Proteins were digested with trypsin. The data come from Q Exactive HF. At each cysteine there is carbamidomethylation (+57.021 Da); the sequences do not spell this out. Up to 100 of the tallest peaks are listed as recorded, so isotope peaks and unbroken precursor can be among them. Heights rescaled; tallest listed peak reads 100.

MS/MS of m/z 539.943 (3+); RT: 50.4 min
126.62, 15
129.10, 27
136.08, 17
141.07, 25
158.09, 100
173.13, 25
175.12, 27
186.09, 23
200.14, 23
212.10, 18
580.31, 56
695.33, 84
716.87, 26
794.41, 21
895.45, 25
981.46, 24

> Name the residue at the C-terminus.
R = arginine.

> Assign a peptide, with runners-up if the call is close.
NAFRPHTVDELYR
Confidence: 99%
Could also be: none

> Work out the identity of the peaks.
158.09 = a2; 695.33 = y5; 580.31 = y4; 175.12 = y1; 716.87 = y11++; 895.45 = y7; 186.09 = b2; 794.41 = y6; 136.08 = Y immonium

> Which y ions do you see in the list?
y1, y4, y5, y6, y7 and y11.

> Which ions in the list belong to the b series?
b2.

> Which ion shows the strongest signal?
The m/z 158.09 peak is a2, meaning the first 2 residues (NA), charge 1+, minus CO.